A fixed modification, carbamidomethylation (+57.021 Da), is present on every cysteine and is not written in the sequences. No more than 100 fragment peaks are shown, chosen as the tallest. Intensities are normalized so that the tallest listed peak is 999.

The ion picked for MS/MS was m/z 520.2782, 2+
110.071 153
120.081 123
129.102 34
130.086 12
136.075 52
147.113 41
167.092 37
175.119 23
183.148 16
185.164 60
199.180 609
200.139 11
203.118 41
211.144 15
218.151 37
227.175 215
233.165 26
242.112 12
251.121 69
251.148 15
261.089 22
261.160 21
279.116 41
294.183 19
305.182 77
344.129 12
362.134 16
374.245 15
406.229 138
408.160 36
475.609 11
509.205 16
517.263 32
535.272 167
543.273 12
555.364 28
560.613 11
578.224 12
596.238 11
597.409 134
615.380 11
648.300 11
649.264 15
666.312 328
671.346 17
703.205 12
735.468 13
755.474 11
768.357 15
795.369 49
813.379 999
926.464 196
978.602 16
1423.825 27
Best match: LIFMETSAK (80%) or LLFMETSAK (20%)
The I/L forms fit the peaks equally well.
Fragment ions (top candidate):
immonium F 120.081
y1-H2O 129.102
y1-NH3 130.086
y1 147.113
a2 199.180
y2-H2O 200.139
y2 218.151
b2 227.175
internal IF-CO 233.165
internal FM-CO 251.121
internal ME 261.089
internal IF 261.160
internal FM 279.116
y3 305.182
b3 374.245
y4 406.229
internal FME 408.160
internal FMET 509.205
y5-H2O 517.263
y5 535.272
y6-H2O 648.300
y6 666.312
y7-H2O 795.369
y7 813.379
y8 926.464

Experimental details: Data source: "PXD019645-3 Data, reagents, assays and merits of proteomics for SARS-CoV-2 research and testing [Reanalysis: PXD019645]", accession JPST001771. Sample details: material: cells. For digestion, trypsin was used. Instrument | Orbitrap Fusion Lumos.